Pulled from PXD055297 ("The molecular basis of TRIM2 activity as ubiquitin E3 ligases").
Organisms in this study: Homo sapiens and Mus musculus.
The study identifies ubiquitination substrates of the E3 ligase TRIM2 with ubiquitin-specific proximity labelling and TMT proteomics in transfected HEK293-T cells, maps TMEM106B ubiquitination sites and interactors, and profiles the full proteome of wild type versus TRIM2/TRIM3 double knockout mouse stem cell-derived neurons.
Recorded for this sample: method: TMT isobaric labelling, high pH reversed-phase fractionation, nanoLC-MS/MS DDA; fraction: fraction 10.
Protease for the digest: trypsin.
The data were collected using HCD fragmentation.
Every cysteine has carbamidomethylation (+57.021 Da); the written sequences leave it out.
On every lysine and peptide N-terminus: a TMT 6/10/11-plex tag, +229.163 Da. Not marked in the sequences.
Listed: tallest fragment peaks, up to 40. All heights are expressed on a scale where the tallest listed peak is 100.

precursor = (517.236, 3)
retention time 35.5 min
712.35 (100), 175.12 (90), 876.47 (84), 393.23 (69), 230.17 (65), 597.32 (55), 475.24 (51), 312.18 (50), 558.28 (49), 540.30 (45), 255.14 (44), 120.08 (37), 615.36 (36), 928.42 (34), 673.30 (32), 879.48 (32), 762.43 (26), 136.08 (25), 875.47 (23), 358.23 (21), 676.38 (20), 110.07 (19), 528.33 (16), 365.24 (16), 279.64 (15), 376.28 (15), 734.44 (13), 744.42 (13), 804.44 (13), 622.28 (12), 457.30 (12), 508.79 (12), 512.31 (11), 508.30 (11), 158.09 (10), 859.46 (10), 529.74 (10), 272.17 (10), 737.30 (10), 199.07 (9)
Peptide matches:
1. YFGDTDM(ox)YHR (prob. 0.99)
Formula: C66[13C]4H97N16[15N]O21S
Calculated mass: 1548.6870 Da
Precursor neutral mass: 1548.686 Da
Stretches of unproven order: none
Assignments:
110.07 Imm-H
120.08 Imm-F
136.08 Imm-Y
158.09 y1-NH3
175.12 y1
230.17 whole tag
312.18 y2
365.24 a1
393.23 b1
475.24 y3
512.31 a2
540.30 b2
558.28 y4-CH4SO
597.32 b3
622.28 y4
673.30 y5-CH4SO
712.35 b4
737.30 y5
928.42 b6